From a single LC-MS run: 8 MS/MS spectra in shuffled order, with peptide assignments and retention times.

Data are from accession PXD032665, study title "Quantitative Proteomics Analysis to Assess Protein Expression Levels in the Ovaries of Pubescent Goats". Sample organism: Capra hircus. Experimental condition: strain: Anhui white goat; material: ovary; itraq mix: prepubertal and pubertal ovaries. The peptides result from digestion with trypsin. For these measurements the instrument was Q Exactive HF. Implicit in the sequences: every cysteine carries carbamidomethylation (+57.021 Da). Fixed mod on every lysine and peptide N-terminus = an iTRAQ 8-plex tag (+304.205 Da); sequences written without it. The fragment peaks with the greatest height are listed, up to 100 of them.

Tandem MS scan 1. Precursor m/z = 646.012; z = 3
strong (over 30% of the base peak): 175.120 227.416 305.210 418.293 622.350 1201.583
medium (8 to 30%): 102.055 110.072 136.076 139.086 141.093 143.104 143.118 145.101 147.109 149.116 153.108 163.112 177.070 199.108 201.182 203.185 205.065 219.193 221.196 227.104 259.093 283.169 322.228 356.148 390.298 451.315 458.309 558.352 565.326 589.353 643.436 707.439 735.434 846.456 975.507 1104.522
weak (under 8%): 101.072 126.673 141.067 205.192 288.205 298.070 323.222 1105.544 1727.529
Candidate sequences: {"IM(+15.99)GIPEEEQMGLLR": "high"}
Fragment annotation:
- imm. Q, 101.072
- imm. E, 102.055
- y1+, 175.120
- y2+, 288.205
- whole tag, 305.210
- a1+, 390.298
- b1+, 418.293
- y4+, 458.309
- b3-CH4SO+, 558.352
- b2+, 565.326
- y5+, 589.353
- b3+, 622.350
- a4+, 707.439
- b4+, 735.434
- y7+, 846.456
- y8+, 975.507
- y9+, 1104.522
- y10+, 1201.583
RT: 48.8 min

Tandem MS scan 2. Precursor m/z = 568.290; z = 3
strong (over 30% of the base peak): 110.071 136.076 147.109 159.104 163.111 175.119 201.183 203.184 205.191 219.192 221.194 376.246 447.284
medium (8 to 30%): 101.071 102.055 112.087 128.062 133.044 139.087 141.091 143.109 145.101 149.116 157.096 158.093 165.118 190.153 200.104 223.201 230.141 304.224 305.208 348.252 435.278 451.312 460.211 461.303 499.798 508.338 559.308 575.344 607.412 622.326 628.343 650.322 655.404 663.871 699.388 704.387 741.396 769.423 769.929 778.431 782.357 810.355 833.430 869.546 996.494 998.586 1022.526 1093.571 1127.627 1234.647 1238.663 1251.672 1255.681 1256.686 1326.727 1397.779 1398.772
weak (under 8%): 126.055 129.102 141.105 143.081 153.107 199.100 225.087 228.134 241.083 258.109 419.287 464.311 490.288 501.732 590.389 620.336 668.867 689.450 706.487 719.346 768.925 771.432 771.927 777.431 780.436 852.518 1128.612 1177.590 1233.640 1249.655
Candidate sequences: {"AGGCCHTFGK": "high"}
Fragment annotation:
- imm. H, 110.071
- imm. C(cam), 133.044
- a1+, 348.252
- b1+, 376.246
- y1+, 451.312
- b3+, 490.288
- y2+, 508.338
- a4+, 622.326
- b4+, 650.322
- y3+, 655.404
- a5+, 782.357
- b5+, 810.355
Probable second peptide in the scan: AAQEEYVKR/3 at m/z 567.99, with y1+ 175.119, b2+ 447.284, b3+ 575.344, y2+ 607.412, b4+ 704.387, y3+ 706.487, b5+ 833.430, y4+ 869.546, b6+ 996.494, y5+ 998.586, y6+ 1127.627, y7+ 1255.681, y8+ 1326.727
RT: 23.7 min

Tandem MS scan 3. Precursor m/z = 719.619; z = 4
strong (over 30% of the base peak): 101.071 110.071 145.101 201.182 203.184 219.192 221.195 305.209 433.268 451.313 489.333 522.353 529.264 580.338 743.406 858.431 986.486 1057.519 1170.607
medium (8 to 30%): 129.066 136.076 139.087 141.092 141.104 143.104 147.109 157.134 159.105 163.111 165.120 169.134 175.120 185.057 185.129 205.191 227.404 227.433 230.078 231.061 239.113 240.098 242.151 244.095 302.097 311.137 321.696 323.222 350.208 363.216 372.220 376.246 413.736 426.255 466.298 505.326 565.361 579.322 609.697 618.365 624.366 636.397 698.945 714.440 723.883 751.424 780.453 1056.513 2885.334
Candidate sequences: {"QFYDQALQQAIVDDDANNAK": "high"}
Fragment annotation:
- imm. Q, 101.071
- imm. Y, 136.076
- DDA internal, 302.097
- whole tag, 305.209
- b1+, 433.268
- y1+, 451.313
- y2-NH3+, 505.326
- y2+, 522.353
- b2+, 580.338
- y3+, 636.397
- b3+, 743.406
- b4+, 858.431
- b5+, 986.486
- b6+, 1057.519
- b7+, 1170.607
RT: 47.2 min

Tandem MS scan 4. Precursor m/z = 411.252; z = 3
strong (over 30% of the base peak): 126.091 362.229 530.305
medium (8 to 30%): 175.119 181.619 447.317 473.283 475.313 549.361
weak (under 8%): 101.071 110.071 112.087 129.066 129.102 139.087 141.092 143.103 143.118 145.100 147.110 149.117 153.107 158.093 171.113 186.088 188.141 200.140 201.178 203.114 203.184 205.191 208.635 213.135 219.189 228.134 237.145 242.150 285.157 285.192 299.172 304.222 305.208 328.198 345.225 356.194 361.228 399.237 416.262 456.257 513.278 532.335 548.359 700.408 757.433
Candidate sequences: {"GLRAGGALGR": "fairly high"}
Fragment annotation:
- AG-CO internal, 101.071
- imm. R-NH3, 112.087
- AG internal, 129.066
- LG-CO internal, 143.118
- y1-NH3+, 158.093
- LG internal, 171.113
- y1+, 175.119
- AGG internal, 186.088
- y4++, 208.635
- y5++, 237.145
- GAL internal, 242.150
- GGAL internal, 299.172
- y3-NH3+, 328.198
- y3+, 345.225
- y4-NH3+, 399.237
- y4+, 416.262
- y5-NH3+, 456.257
- y5+, 473.283
- b2+, 475.313
- y6-NH3+, 513.278
- y6+, 530.305
RT: 24.1 min

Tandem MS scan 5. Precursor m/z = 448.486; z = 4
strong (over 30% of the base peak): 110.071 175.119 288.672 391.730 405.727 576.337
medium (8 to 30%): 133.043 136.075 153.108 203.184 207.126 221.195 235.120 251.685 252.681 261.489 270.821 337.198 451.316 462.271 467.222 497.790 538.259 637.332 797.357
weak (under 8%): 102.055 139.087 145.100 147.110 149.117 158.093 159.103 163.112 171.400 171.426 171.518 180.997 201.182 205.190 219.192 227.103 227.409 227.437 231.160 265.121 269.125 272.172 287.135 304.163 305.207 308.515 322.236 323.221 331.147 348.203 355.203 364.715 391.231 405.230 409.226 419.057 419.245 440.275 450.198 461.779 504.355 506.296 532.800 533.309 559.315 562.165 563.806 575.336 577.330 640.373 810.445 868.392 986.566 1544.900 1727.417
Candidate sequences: {"RDPHLACVAYER": "high"}
Fragment annotation:
- imm. E, 102.055
- imm. H, 110.071
- imm. C(cam), 133.043
- imm. Y, 136.075
- y1-NH3+, 158.093
- y1+, 175.119
- b1++, 231.160
- b4+++, 270.821
- y2-NH3+, 287.135
- b2++, 288.672
- y2+, 304.163
- b5+++, 308.515
- b3++, 337.198
- PHL internal, 348.203
- b4++, 405.727
- y3-NH3+, 450.198
- b5++, 462.271
- y3+, 467.222
- b6++, 497.790
- y4+, 538.259
- b2-NH3+, 559.315
- b2+, 576.337
- y5+, 637.332
- y6+, 797.357
- b4+, 810.445
- y7+, 868.392
RT: 25.8 min

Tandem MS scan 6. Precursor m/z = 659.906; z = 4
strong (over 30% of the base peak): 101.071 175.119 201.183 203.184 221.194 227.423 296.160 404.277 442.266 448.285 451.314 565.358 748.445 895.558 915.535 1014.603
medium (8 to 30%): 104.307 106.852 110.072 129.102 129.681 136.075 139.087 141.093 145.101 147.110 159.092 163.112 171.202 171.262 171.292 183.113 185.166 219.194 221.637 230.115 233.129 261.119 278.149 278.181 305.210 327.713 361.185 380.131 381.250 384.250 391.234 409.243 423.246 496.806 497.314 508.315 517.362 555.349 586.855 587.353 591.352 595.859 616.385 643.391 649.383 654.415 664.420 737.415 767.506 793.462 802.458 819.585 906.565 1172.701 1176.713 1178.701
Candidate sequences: {"HIVLQPPTIVTQVIEVNK": "high"}
Fragment annotation:
- imm. Q, 101.071
- imm. H, 110.072
- b1++, 221.637
- PPT-H2O internal, 278.149
- b2++, 278.181
- PPT internal, 296.160
- whole tag, 305.210
- b3++, 327.713
- b4++, 384.250
- PPTI internal, 409.243
- b1+, 442.266
- b5++, 448.285
- y1+, 451.314
- b6++, 496.806
- b2+, 555.349
- y2+, 565.358
- b8-H2O++, 586.855
- b8-NH3++, 587.353
- b8++, 595.859
- b9-H2O++, 643.391
- b3+, 654.415
- y3+, 664.420
- b4+, 767.506
- y4+, 793.462
- b5+, 895.558
- y5+, 906.565
- b8-H2O+, 1172.701
RT: 54.0 min

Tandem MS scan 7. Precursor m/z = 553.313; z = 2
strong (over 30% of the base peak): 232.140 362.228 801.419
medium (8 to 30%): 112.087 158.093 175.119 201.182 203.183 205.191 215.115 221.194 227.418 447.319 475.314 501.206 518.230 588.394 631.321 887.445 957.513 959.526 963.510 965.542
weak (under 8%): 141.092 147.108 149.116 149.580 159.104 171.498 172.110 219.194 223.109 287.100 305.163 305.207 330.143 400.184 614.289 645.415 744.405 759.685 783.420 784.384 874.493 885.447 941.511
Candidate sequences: {"GIIGNDGR": "high"}
Fragment annotation:
- imm. R-NH3, 112.087
- y1-NH3+, 158.093
- y1+, 175.119
- y2-NH3+, 215.115
- y2+, 232.140
- GND internal, 287.100
- y3-NH3+, 330.143
- b1+, 362.228
- IGND internal, 400.184
- a2+, 447.319
- b2+, 475.314
- y5-NH3+, 501.206
- y5+, 518.230
- b3+, 588.394
- y6-NH3+, 614.289
- y6+, 631.321
- b4+, 645.415
- y7+, 744.405
- b6+, 874.493
RT: 25.9 min

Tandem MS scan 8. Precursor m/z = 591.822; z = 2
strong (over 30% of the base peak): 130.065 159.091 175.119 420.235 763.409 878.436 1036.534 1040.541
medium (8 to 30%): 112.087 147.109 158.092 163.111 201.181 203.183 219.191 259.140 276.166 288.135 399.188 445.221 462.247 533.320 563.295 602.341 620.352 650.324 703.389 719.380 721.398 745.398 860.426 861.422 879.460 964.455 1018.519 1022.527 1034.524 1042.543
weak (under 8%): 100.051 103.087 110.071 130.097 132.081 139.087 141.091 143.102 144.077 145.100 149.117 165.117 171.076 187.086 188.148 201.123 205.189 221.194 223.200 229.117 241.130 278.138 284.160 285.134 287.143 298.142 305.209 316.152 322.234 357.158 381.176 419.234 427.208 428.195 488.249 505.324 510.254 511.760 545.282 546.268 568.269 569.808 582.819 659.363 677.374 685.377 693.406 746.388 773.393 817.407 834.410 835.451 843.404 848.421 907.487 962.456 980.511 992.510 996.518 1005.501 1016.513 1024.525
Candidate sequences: {"DLSTWTR": "high"}
Fragment annotation:
- imm. R-NH3, 112.087
- y1-NH3+, 158.092
- imm. W, 159.091
- y1+, 175.119
- LS internal, 201.123
- y2-NH3+, 259.140
- y2+, 276.166
- TW internal, 288.135
- b1+, 420.235
- y3-NH3+, 445.221
- y3+, 462.247
- LSTW internal, 488.249
- a2+, 505.324
- b2+, 533.320
- y4-H2O+, 545.282
- y4-NH3+, 546.268
- y4+, 563.295
- p-H2O++, 582.819
- b3-H2O+, 602.341
- b3+, 620.352
- y5+, 650.324
- a4+, 693.406
- b4-H2O+, 703.389
- b4+, 721.398
- y6-H2O+, 745.398
- y6-NH3+, 746.388
- y6+, 763.409
- b5+, 907.487
RT: 35.4 min